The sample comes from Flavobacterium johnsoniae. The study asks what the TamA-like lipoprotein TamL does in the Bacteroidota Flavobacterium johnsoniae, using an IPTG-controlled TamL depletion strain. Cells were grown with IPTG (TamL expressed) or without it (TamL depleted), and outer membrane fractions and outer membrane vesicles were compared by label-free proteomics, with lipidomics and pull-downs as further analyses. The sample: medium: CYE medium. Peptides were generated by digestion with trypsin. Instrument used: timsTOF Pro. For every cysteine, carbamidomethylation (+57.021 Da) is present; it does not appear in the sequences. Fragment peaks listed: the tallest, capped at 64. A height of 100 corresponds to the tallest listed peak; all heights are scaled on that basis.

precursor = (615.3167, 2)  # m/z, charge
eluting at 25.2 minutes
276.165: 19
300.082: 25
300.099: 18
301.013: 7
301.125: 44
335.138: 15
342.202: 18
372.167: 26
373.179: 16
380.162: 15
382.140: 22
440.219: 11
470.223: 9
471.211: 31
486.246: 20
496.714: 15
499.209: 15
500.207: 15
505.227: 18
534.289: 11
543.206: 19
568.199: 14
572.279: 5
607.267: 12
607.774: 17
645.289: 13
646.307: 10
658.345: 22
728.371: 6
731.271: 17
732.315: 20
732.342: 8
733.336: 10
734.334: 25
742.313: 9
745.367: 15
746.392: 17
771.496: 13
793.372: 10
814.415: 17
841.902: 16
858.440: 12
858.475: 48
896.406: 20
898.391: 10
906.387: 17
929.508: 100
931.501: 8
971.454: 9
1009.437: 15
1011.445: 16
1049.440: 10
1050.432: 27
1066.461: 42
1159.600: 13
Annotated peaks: 276.165 is y2 +TR, 658.345 is y6, 745.367 is y7 +S, 858.475 is y8 +I, 929.508 is y9 +A, 301.125 is b2 +YH, 372.167 is b3 +A, 572.279 is b5 +IS, 373.179 is y3-H2O, 728.371 is y7-NH3
Matches:
#1 YHAISPGIDTR: fairly high, 90%
Mods: none
Monoisotopic mass: 1228.6200 Da
Error: -1.0 ppm
Matched intensity: 30%
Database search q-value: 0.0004
Species: Flavobacterium johnsoniae